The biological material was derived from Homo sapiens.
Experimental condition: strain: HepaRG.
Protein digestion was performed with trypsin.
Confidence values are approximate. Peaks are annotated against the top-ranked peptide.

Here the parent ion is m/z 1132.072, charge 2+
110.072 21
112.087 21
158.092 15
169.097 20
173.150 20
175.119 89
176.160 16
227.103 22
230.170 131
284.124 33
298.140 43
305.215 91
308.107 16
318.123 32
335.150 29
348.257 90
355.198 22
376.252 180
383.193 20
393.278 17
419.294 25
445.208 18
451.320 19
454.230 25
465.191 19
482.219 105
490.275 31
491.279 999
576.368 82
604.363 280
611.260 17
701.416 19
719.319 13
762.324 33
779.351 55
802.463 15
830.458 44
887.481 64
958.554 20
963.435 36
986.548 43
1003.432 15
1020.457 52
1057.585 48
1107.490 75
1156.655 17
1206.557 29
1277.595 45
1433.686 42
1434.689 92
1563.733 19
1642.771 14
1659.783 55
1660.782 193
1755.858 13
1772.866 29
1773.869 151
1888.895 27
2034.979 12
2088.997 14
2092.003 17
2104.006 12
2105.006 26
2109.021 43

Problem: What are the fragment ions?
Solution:
| m/z | ion |
|---|---|
| 491.279 | b2 |
| 604.363 | b3 |
| 376.252 | b1 |
| 482.219 | y3 |
| 305.215 | cleaved tag |
| 348.257 | a1 |
| 175.119 | y1 |
| 576.368 | a3 |
| 1107.490 | y10 |
| 887.481 | b6 |
| 779.351 | y6 |
| 1659.783 | y16 |
| 1020.457 | y9 |
| 1057.585 | b8 |
| 1277.595 | y12 |
| 830.458 | b5 |
| 986.548 | b7 |
| 298.140 | int PAE |
| 1433.686 | y14 |
| 963.435 | y8 |
| 284.124 | int PEG |
| 762.324 | y6-NH3 |
| 318.123 | y2-NH3 |
| 1206.557 | y11 |
| 335.150 | y2 |
| 1772.866 | y17 |
| 454.230 | int PEGVA |
| 227.103 | int PE |
| 112.087 | imm(R-NH3) |
| 169.097 | int PA |
| 958.554 | a7 |
| 383.193 | int PEGV |
| 701.416 | b4 |
| 465.191 | y3-NH3 |
| 445.208 | int PAEF |
| 1156.655 | b9 |
| 611.260 | y4 |
| 308.107 | int FC(cam) |
| 1003.432 | y9-NH3 |
| 158.092 | y1-NH3 |
| 802.463 | a5 |

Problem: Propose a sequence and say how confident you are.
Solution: (tmtpro)-ADLPEGVAVSGPSPAEFC(cam)R (99%)

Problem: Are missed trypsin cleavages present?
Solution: There are none.

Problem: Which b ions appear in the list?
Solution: b1, b2, b3, b4, b5, b6, b7, b8 and b9.